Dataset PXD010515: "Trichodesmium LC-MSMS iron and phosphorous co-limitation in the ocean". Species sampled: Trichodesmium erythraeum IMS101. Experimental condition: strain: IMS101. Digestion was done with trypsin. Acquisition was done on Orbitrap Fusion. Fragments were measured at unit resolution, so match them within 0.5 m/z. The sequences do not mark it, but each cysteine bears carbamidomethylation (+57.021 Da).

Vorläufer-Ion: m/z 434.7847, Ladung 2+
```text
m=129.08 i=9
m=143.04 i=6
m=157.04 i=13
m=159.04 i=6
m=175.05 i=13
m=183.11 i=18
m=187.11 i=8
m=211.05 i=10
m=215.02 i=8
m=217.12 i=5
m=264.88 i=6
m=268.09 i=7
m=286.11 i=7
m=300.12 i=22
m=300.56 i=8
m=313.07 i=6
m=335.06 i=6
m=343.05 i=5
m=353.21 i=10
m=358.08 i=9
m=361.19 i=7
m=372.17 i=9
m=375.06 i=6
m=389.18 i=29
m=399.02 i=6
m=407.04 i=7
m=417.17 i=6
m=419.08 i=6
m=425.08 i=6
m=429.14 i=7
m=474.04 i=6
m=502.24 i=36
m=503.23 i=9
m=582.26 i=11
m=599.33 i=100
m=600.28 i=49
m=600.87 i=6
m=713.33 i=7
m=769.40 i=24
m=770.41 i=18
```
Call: VGLPLTLR
ID confidence: 0.99
Share of listed intensity explained: 61%
Bonds covered: 6 of 7
From protein: S-formylglutathione hydrolase (Tery_2838, Q110R2)
Location: 247-254
Taxon: Trichodesmium erythraeum
Observed mass: 867.555 Da
Matched peaks:
- y5, 599.33
- y5 iso1, 600.28
- y4, 502.24
- y3, 389.18
- y7, 769.40
- y5++, 300.12
- b2, 157.04
- y1, 175.05
- y5-NH3, 582.26
- y4 iso1, 503.23
- a2, 129.08
- y3-NH3, 372.17